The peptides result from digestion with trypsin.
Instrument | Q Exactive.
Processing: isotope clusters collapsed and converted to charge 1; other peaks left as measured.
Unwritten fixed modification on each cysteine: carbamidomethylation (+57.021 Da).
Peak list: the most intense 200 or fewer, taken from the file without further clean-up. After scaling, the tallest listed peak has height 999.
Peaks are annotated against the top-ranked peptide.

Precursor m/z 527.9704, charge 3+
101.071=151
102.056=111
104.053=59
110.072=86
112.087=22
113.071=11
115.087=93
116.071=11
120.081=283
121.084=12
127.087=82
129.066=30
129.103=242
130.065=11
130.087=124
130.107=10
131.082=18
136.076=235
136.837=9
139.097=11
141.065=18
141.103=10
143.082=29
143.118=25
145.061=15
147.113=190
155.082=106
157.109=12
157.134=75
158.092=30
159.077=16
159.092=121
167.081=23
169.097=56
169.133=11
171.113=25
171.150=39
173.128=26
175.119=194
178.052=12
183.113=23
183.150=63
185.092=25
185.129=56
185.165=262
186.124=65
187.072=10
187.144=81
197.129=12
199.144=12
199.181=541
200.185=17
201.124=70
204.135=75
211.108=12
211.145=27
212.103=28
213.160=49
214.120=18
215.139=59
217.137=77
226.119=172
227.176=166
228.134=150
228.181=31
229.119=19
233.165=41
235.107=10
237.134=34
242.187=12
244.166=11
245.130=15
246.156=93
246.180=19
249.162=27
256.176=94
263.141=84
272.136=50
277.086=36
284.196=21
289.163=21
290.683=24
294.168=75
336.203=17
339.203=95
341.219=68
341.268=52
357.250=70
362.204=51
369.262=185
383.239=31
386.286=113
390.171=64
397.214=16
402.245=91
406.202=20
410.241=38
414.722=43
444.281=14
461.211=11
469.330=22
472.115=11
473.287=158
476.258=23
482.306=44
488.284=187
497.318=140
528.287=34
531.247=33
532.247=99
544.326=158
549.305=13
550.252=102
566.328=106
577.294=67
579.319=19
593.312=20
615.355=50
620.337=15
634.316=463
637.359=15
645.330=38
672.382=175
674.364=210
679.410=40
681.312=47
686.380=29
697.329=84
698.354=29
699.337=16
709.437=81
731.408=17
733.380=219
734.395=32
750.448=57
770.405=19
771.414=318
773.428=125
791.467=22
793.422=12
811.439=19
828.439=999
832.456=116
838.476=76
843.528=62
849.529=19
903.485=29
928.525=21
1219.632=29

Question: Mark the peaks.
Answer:
- y1 +K, 147.113
- y2 +G, 204.135
- y4 +SA, 362.204
- y6 +SQ, 577.294
- y7 +G, 634.316
- y8 +V, 733.380
- y9 +V, 832.456
- y10 +A, 903.485
- b2 +LN, 228.134
- b3 +L, 341.219
- b5 +PQ, 566.328
- b6 +I, 679.410
- b7 +A, 750.448
- y1-18, 129.103
- y1-17, 130.087
- y2-18, 186.124
- b2-17, 211.108
- b5-17, 549.305
- Q immonium, 101.071
- y1-18 isotope, 130.107

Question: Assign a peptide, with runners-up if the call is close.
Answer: LNLPQIAVVGSQSAGK, probability 99%

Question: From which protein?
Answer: Dynamin, putative (Tb03.48K5.290, Q582R3), residues 24 to 39 (shared; other genes: 1).

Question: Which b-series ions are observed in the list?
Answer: b2, b3, b5, b6 and b7.